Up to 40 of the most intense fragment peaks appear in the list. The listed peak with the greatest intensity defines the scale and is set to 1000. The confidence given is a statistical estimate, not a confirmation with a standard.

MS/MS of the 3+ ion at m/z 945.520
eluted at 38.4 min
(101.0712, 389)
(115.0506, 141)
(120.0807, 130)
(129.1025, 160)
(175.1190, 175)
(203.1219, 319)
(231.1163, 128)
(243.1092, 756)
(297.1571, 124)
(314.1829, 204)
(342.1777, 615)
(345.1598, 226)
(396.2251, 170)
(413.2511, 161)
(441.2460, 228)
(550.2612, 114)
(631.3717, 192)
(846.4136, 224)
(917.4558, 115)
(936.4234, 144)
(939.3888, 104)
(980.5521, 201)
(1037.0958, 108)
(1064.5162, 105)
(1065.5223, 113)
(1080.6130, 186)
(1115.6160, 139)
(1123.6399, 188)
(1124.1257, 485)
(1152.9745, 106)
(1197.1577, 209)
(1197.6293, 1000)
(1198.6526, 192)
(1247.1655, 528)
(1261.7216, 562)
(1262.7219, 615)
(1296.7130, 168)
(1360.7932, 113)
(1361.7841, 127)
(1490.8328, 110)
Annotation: 631.3717 -> y6, 1261.7216 -> y11, 1360.7932 -> y12, 980.5521 -> y17++, 1037.0958 -> y18++, 1080.6130 -> y19++, 1124.1257 -> y20++, 1197.6293 -> y21++, 1247.1655 -> y22++, 1296.7130 -> y23++, 115.0506 -> b2, 243.1092 -> b3, 342.1777 -> b4, 441.2460 -> b5, 129.1025 -> y1-H2O, 1115.6160 -> y20-NH3++, 314.1829 -> a4, 413.2511 -> a5, 101.0712 -> Imm-Q, 120.0807 -> Imm-F, 1262.7219 -> y11 M+1
First choice: GGQVVFSSIN(deam)LELEVPEYLKGKDAIK
Reliability: fair
Could also be: none close

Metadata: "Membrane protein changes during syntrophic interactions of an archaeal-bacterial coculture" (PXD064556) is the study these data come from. The study covers Nitratidesulfovibrio vulgaris str. Hildenborough and Methanococcus maripaludis S2. Recorded for this sample: treatment: monoculture; material: whole cells; medium: CCMA medium, anaerobic, 37 °C; time: stationary phase. Digest: trypsin. The spectra come from Orbitrap Exploris 480, and fragmentation was by HCD.